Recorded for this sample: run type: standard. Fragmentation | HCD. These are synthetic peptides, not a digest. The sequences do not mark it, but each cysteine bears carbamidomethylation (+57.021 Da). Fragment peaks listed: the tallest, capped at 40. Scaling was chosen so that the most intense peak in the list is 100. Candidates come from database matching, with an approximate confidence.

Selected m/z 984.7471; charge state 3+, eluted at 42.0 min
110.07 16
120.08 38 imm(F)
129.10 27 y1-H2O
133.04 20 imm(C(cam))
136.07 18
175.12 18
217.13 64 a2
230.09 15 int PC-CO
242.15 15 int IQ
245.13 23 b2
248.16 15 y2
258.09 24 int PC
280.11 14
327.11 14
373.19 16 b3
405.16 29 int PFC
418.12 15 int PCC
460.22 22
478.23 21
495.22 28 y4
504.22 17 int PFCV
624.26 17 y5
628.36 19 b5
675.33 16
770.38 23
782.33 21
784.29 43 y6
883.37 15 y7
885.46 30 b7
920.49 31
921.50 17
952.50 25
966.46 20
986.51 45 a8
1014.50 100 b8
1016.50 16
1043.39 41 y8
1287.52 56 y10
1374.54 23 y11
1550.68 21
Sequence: MIQVRQEEPCCFSPFCVCESCTK (99%)
Calculated mass: 2951.2203 Da; Error: -0.3 ppm; Observed mass: 2951.219 Da; Order not fixed by the main ion series: M1-I2, V4-R5, Q6-E7, P9-F12, P14-F15, S20-C21, T22-K23